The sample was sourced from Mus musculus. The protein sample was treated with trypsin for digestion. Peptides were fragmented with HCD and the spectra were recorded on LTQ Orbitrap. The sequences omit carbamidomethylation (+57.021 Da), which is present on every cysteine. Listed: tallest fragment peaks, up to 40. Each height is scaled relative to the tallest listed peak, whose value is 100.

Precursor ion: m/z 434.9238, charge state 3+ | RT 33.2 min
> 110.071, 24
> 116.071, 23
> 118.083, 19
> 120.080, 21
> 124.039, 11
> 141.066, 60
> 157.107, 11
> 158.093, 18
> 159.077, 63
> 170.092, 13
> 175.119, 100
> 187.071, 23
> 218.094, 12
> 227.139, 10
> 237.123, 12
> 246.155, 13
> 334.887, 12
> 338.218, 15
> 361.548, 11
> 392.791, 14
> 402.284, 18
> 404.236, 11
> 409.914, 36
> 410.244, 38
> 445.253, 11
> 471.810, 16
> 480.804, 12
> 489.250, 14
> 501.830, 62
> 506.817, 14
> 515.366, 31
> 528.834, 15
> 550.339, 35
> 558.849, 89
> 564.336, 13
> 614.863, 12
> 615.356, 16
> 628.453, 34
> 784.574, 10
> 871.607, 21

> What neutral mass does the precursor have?
The m/z less the proton mass (1.00728), all multiplied by 3, is 1301.750 Da.

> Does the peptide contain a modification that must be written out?
Yes. To be listed: dimethylation on K6 and dimethylation on K9.

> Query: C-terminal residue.
Arginine (R).

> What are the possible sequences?
GENMSK[Dimethyl]ILK[Dimethyl]AR (prob. 0.90)

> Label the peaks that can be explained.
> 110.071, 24 unknown
> 116.071, 23 unknown
> 118.083, 19 unknown
> 120.080, 21 unknown
> 124.039, 11 unknown
> 141.066, 60 unknown
> 157.107, 11 y1-H2O
> 158.093, 18 y1-NH3
> 159.077, 63 a2
> 170.092, 13 unknown
> 175.119, 100 y1
> 187.071, 23 b2
> 218.094, 12 unknown
> 227.139, 10 unknown
> 237.123, 12 unknown
> 246.155, 13 y2
> 334.887, 12 y8³⁺
> 338.218, 15 unknown
> 361.548, 11 unknown
> 392.791, 14 y6²⁺
> 402.284, 18 y3
> 404.236, 11 unknown
> 409.914, 36 unknown
> 410.244, 38 unknown
> 445.253, 11 unknown
> 471.810, 16 unknown
> 480.804, 12 unknown
> 489.250, 14 int NMSK[Dimethyl]
> 501.830, 62 y8²⁺
> 506.817, 14 unknown
> 515.366, 31 y4
> 528.834, 15 unknown
> 550.339, 35 y9-NH3²⁺
> 558.849, 89 y9²⁺
> 564.336, 13 unknown
> 614.863, 12 y10-NH3²⁺
> 615.356, 16 unknown
> 628.453, 34 y5
> 784.574, 10 y6
> 871.607, 21 y7